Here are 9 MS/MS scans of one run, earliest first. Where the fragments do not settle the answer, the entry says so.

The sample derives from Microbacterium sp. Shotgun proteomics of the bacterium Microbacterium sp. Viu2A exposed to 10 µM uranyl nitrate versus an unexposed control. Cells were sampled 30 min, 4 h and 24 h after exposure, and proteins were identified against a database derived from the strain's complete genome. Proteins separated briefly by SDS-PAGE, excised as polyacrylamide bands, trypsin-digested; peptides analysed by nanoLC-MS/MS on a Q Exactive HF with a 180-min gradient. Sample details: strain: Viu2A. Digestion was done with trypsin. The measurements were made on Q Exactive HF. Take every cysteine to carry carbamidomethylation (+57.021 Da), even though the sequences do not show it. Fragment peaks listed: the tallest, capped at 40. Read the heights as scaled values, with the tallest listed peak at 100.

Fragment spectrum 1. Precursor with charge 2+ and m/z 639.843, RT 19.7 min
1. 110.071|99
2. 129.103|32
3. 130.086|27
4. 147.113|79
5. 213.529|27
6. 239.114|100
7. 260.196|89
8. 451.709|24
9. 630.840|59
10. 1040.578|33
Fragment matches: y1+ 147.113, y2+ 260.196, y10+ 1040.578, b2+ 239.114, y1-H2O+ 129.103, y1-NH3+ 130.086, b9-H2O++ 451.709, parent-H2O++ 630.840, imm H 110.071
Shortlist:
#1 HTAHDGTVTVLK: probable
Backbone bonds with an ion: 3 of 11
Stretches of unproven order: H1-T2, A3-V10

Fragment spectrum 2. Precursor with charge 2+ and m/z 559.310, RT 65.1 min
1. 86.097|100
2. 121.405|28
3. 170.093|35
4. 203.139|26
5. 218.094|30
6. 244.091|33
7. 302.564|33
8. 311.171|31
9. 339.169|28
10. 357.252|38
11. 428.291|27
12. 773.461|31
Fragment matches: y3+ 357.252, y4+ 428.291, y7+ 773.461, a2+ 218.094, imm L/I 86.097
Shortlist:
#1 NMVM(+15.99)VVAPLK: probable
Backbone bonds with an ion: 3 of 9
Stretches of unproven order: N1-V3, M4-V6, P8-K10

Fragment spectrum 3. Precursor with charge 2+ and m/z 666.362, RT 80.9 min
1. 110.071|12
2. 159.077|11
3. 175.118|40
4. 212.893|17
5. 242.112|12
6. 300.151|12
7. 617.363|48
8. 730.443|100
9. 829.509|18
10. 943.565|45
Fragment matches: y1+ 175.118, y5+ 617.363, y6+ 730.443, y7+ 829.509, y8+ 943.565, b2+ 159.077, b3-H2O+ 242.112
Shortlist:
#1 TGTENVITLIDR: secure
Backbone bonds with an ion: 6 of 11
Protein: UDP-N-acetylglucosamine--N-acetylmuramyl-(Pentapeptide) pyrophosphoryl-undecaprenol N-acetylglucosamine transferase (NMQ05_07175, A0ACD4BA64)
Stretches of unproven order: T1-G2, T3-E4, T8-D11

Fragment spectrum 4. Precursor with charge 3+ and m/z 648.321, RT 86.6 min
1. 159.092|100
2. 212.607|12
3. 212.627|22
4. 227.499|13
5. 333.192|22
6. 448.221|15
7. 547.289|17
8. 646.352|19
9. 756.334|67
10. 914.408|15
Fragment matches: y2+ 333.192, y3+ 448.221, y4+ 547.289, y5+ 646.352, b6+ 756.334, imm W 159.092
Shortlist:
#1 RYESYGWQVQVVDWK: probable
Backbone bonds with an ion: 5 of 14
Stretches of unproven order: R1-G6, W7-Q10, W14-K15

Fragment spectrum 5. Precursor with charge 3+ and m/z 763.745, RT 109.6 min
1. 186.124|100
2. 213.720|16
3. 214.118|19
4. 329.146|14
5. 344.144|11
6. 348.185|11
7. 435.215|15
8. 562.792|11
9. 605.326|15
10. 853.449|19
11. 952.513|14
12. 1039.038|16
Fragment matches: y4+ 348.185, y5+ 435.215, y7+ 605.326, y9+ 853.449, y10+ 952.513, b2+ 214.118, b3+ 329.146, a2+ 186.124, int DID 344.144
Shortlist:
#1 NVDIDIPRDSLVVFTGLSGSGK: favoured
#2 NVDLDIPRDSLVVFTGLSGSGK: outside chance

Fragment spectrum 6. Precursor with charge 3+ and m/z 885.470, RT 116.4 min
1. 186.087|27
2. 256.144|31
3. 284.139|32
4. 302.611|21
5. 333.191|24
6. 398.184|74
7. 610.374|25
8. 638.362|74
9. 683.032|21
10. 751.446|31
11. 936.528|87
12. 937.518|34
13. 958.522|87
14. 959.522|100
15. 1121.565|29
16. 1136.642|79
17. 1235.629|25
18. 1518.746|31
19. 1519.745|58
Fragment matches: y2+ 333.191, y8+ 958.522, y9+ 1121.565, y10+ 1235.629, y12+ 1518.746, b6+ 638.362, b7+ 751.446, b9+ 936.528, b11+ 1136.642, int GQ 186.087, int PW-CO 256.144, int PW 284.139, int PWN 398.184, y8+ iso1 959.522
Shortlist:
#1 REPVGVIGQVTPWNYPLNMAVWK: probable
Backbone bonds with an ion: 8 of 22
Stretches of unproven order: R1-V6, G8-Q9, V10-T11, P12-W13, P16-V21, W22-K23

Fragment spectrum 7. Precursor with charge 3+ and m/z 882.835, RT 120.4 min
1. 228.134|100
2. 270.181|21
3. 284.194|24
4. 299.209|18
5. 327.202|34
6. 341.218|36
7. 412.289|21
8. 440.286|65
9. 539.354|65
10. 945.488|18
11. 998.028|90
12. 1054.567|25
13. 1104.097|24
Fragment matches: y19++ 998.028, y20++ 1054.567, y21++ 1104.097, b3+ 228.134, b4+ 327.202, b5+ 440.286, b6+ 539.354, a4+ 299.209, a5+ 412.289, int VAV 270.181, int AVL 284.194
Shortlist:
#1 GVAVLVIPGDVALADIADDRAVVIER: uncertain

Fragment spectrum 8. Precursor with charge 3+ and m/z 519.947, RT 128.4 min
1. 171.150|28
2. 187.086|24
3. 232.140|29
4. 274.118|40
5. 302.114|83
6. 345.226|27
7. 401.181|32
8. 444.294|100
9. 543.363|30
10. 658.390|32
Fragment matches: y2+ 232.140, y3+ 345.226, y4+ 444.294, y5+ 543.363, y6+ 658.390, b2+ 302.114, b3+ 401.181, a2+ 274.118
Shortlist:
#1 DWVVIDATDVVLGR: secure
Backbone bonds with an ion: 7 of 13
Protein: 50S ribosomal protein L13 (rplM, A0ACD4B998)
Stretches of unproven order: D1-W2, V4-T8, G13-R14

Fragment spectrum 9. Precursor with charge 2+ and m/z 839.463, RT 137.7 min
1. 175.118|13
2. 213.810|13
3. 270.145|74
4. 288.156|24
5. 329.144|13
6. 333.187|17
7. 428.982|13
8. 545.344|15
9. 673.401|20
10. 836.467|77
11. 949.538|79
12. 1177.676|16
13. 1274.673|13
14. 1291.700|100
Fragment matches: y1+ 175.118, y3+ 333.187, y5+ 545.344, y6+ 673.401, y7+ 836.467, y8+ 949.538, y10+ 1177.676, y11+ 1291.700, b3+ 288.156, y11-NH3+ 1274.673, b3-H2O+ 270.145, int VND 329.144
Shortlist:
#1 SSLVNDILYQVLASR: secure
Backbone bonds with an ion: 9 of 14
Protein: UvrABC system protein A (uvrA, A0AAJ5VDV8)
Stretches of unproven order: S1-L3, D6-I7, V11-L12, A13-S14